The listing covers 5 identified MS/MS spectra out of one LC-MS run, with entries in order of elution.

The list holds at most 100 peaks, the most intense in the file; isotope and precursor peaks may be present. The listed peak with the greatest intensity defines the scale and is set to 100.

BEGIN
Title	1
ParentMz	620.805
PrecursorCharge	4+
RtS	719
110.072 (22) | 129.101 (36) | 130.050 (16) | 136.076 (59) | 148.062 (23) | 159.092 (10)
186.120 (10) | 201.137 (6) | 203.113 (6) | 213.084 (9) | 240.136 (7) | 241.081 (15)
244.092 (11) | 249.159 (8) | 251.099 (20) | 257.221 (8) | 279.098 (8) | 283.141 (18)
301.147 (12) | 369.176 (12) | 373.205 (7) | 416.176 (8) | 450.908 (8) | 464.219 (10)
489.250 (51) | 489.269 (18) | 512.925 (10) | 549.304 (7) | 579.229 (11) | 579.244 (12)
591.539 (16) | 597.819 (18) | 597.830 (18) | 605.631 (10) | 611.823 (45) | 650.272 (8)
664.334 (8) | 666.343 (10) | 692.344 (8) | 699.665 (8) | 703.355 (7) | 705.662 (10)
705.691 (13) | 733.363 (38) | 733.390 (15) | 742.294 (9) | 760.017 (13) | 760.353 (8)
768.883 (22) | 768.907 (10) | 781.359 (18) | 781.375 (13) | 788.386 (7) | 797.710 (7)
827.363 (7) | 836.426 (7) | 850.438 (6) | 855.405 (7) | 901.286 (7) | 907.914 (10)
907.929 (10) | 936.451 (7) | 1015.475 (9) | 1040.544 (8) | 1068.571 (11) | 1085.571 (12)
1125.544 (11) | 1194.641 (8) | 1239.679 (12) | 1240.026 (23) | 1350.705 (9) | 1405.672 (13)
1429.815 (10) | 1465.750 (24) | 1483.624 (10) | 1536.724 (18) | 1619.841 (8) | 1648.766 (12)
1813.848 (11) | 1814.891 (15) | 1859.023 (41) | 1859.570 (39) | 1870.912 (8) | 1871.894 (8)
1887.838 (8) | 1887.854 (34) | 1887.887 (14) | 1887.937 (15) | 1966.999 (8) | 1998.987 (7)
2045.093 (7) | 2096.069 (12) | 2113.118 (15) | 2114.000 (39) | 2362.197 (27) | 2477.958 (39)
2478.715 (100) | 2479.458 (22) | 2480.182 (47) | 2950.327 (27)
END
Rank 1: GPDGRLLRGHDQYAYDGKDYIA [fairly high]
Mods: none; Chemical formula: C109H162N32O35; Explained intensity: 25%; Bonds covered: 8 of 21; Protein's organism: Homo sapiens; Precursor neutral mass: 2479.191 Da
Peak annotations: {"666.343": "y6", "781.375": "y7", "1015.475": "y9", "1465.750": "b13", "733.363": "b13^2+", "489.250": "b13^3+", "768.883": "b14^2+", "512.925": "b14^3+", "1814.891": "b16", "907.929": "b16^2+", "605.631": "b16^3+", "936.451": "b17^2+", "705.662": "b19^3+", "760.017": "b20^3+", "797.710": "b21^3+", "2480.182": "prec", "301.147": "int DGK", "416.176": "int DGKD", "110.072": "immonium H", "136.076": "immonium Y", "760.353": "b20^3+ isotope"}

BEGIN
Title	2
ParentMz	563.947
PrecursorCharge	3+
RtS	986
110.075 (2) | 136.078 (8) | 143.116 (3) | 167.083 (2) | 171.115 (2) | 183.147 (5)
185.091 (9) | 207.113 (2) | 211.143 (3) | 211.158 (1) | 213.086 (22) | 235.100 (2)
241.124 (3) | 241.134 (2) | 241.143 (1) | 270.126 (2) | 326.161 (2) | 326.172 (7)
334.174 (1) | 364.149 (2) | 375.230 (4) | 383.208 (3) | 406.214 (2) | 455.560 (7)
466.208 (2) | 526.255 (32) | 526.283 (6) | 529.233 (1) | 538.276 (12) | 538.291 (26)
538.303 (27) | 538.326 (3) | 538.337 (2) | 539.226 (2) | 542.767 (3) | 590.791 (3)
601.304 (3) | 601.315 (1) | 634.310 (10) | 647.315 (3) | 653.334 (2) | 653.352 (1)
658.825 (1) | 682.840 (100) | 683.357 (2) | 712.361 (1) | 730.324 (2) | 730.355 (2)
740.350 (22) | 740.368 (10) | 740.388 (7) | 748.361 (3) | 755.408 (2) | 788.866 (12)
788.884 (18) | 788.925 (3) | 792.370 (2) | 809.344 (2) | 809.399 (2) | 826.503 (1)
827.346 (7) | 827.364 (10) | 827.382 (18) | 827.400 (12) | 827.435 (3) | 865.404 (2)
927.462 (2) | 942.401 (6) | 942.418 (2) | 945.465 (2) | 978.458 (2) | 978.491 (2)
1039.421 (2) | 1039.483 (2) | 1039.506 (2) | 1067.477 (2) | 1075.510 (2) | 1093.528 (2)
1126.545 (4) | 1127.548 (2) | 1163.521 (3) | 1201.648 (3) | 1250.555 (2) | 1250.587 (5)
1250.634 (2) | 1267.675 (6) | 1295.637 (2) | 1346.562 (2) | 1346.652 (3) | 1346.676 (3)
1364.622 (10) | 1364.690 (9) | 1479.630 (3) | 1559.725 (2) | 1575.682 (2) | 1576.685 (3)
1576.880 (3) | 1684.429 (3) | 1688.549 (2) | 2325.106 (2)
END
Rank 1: LPDPSGQWRDTRVY [high]
Mods: none; Chemical formula: C75H112N22O23; Explained intensity: 46%; Bonds covered: 7 of 13; Protein's organism: Homo sapiens; Precursor neutral mass: 1688.819 Da
Peak annotations: {"538.303": "y4", "653.334": "y5", "590.791": "y9^2+", "634.310": "y10^2+", "1364.690": "y11", "682.840": "y11^2+", "455.560": "y11^3+", "740.350": "y12^2+", "788.884": "y13^2+", "526.255": "y13^3+", "211.143": "b2", "326.172": "b3", "978.491": "y7-NH3", "1250.587": "y10-NH3", "1346.652": "y11-H2O", "1559.725": "y13-NH3", "183.147": "a2", "136.078": "immonium Y"}

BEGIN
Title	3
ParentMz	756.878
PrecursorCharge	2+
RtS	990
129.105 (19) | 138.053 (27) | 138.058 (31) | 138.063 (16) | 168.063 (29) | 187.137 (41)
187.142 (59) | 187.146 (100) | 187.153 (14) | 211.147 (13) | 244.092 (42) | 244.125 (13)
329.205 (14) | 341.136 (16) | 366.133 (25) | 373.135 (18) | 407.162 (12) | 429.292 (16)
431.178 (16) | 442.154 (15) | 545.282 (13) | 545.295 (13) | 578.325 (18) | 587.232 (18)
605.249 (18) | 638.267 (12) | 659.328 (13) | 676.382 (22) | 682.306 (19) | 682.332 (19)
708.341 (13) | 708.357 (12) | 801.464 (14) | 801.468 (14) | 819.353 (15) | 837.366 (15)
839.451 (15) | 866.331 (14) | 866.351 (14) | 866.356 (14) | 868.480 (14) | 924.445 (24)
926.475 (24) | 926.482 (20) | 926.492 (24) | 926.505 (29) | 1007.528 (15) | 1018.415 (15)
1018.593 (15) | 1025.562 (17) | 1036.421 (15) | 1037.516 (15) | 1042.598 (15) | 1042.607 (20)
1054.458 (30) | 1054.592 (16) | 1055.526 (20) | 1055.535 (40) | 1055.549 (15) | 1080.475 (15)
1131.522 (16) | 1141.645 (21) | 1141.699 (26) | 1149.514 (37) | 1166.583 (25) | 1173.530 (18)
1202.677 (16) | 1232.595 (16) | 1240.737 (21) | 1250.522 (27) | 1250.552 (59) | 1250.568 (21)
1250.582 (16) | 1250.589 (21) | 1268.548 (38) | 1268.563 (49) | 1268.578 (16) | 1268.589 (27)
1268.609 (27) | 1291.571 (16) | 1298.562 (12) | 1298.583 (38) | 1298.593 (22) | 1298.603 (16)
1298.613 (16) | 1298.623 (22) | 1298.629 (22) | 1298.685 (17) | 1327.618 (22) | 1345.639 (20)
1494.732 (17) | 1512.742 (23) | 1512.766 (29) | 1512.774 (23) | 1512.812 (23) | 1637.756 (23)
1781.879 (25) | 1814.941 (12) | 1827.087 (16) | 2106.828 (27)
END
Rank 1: TLNEESYKDSTLI [high]
Mods: none; Chemical formula: C65H105N15O26; Explained intensity: 19%; Bonds covered: 7 of 12; Protein's organism: Homo sapiens; Precursor neutral mass: 1511.741 Da
Peak annotations: {"676.382": "y6", "839.451": "y7", "926.482": "y8", "1055.526": "y9", "1298.613": "y11", "837.366": "b7", "1080.475": "b9", "1268.563": "b11", "1037.516": "y9-H2O", "819.353": "b7-H2O", "1149.514": "b10-H2O", "1250.552": "b11-H2O", "187.146": "a2", "1512.742": "prec"}

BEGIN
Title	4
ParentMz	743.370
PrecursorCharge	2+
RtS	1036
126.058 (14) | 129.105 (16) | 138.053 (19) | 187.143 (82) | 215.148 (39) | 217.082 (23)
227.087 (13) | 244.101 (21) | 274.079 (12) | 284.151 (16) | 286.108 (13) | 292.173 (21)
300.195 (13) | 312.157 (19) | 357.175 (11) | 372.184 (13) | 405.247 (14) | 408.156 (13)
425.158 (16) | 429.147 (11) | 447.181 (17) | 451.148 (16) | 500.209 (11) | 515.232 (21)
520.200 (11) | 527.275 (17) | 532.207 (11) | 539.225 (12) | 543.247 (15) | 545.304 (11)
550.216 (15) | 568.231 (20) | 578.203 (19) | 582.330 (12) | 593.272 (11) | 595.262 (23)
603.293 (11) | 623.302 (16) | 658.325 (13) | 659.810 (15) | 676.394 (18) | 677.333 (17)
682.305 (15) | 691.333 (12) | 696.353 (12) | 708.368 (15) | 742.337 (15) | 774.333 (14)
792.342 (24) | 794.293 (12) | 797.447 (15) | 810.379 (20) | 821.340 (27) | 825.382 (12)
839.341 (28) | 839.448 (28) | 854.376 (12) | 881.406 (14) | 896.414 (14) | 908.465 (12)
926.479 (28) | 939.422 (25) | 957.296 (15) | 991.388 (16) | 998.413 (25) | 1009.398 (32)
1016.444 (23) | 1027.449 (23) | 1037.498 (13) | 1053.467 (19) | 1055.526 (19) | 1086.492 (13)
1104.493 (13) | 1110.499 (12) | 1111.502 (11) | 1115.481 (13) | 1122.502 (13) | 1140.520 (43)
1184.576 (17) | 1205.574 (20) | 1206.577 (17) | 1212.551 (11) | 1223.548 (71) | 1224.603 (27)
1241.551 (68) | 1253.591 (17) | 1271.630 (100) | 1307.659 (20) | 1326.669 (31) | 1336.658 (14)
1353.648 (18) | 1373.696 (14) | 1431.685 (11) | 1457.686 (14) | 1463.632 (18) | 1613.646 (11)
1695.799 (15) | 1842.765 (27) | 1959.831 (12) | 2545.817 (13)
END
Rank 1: TLSEESYKDSTLI [high]
Mods: none; Chemical formula: C64H104N14O26; Explained intensity: 24%; Bonds covered: 8 of 12; Precursor neutral mass: 1484.725 Da
Peak annotations: {"676.394": "y6", "839.448": "y7", "926.479": "y8", "1055.526": "y9", "1184.576": "y10", "1053.467": "b9", "1140.520": "b10", "1241.551": "b11", "908.465": "y8-H2O", "1037.498": "y9-H2O", "1253.591": "y11-H2O", "792.342": "b7-H2O", "1122.502": "b10-H2O", "1223.548": "b11-H2O", "187.143": "a2"}

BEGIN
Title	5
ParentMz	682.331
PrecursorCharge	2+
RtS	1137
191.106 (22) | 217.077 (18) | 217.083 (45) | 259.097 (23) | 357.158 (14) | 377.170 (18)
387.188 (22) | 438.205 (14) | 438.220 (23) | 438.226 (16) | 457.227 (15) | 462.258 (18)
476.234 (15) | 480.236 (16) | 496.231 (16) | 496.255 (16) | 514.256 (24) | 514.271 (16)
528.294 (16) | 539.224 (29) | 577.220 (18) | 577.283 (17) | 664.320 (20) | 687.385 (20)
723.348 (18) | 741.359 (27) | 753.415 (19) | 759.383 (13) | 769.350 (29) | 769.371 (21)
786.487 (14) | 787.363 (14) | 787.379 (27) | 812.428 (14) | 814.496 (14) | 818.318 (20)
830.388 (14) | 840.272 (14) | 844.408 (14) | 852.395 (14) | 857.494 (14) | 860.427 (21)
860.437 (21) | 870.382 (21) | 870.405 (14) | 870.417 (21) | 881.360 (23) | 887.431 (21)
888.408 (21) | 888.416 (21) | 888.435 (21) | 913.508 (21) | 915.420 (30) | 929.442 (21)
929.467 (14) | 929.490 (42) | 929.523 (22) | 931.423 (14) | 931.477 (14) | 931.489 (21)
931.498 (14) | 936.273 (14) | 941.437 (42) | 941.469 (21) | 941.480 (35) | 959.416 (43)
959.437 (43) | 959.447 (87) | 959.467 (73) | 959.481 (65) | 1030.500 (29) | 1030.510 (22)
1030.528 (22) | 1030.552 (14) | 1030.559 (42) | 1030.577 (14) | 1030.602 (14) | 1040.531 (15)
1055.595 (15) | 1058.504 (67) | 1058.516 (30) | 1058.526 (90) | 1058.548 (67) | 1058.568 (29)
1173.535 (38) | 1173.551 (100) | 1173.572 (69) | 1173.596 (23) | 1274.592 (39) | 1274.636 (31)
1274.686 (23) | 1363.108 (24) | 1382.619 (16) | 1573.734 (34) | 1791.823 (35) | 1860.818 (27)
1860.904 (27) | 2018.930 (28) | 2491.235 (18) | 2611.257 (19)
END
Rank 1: EDLRSWTAVDTA [high]
Mods: none; Chemical formula: C58H90N16O22; Explained intensity: 26%; Bonds covered: 7 of 11; Protein's organism: Homo sapiens; Precursor neutral mass: 1362.647 Da
Peak annotations: {"191.106": "y2", "476.234": "y5", "577.283": "y6", "514.256": "b4", "787.379": "b6", "888.416": "b7", "959.467": "b8", "480.236": "b8^2+", "1058.526": "b9", "1173.551": "b10", "1274.592": "b11", "387.188": "y4-H2O", "496.255": "b4-H2O", "769.371": "b6-H2O", "870.405": "b7-H2O", "941.437": "b8-H2O", "1040.531": "b9-H2O", "217.083": "a2", "759.383": "a6", "860.427": "a7", "1030.528": "a9"}

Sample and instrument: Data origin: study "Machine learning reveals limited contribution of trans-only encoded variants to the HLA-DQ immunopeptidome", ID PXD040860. Organism of origin: Homo sapiens. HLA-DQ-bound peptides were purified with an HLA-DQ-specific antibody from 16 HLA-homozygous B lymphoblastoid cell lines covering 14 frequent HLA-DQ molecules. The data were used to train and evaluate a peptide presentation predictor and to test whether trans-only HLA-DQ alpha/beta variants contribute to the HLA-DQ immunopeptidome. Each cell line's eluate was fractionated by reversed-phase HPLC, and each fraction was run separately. Experimental condition: run type: fraction series; strain: IHW09004; material: HLA-homozygous B lymphoblastoid cells; medium: RPMI with 15% fetal bovine serum and sodium pyruvate; extract: HLA-DQ-bound peptides (SPVL3 antibody affinity eluate); fraction: RP-HPLC fraction 20. Undigested sample; no protease applied. The measurements were made on TripleTOF 5600.